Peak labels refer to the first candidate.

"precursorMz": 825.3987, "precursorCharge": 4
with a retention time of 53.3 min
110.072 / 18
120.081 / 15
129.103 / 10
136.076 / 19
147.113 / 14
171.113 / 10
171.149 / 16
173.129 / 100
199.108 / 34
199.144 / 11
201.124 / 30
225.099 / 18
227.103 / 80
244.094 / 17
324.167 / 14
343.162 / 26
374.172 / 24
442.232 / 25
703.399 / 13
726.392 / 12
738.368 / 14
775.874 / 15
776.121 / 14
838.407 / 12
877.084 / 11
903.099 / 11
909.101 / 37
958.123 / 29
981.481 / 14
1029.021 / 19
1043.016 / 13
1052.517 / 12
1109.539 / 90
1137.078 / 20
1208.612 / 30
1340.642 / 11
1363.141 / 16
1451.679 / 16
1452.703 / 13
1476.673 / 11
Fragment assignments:
m/z 147.113: y1
m/z 738.368: y6
m/z 1043.016: y18 2+
m/z 838.407: y22 3+
m/z 1363.141: y24 2+
m/z 909.101: y24 3+
m/z 958.123: y25 3+
m/z 201.124: b2
m/z 129.103: y1-H2O
m/z 173.129: a2
m/z 324.167: VHS internal
m/z 374.172: PEF internal
m/z 110.072: imm H
m/z 120.081: imm F
Candidate peptides:
  SLPEFPDSGFHSSLTEQVHSLQHSLDFEK [strong]
Modifications: none | Chemical formula: C147H216N38O49 | Monoisotopic mass: 3297.5578 Da | Mass error: +2.4 ppm | Explained intensity: 38% | Bond coverage: 7 of 28 | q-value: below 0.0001 | Source protein: Centrosomal protein of 97 kDa (CEP97, Q8IW35) | Species: Homo sapiens | Neutral mass: 3297.566 Da | Order not shown by the fragments: S1-L2, P3-E4, P6-D7, S8-H11, S12-H23, S24-E28

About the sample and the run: The sample: material: SDS-PAGE gel band of immunoprecipitate; treatment: immunoprecipitation with monoclonal antibody; extract: antibody pull-down, in-gel digest. Digestion of the proteins employed trypsin. Dissociation method: HCD.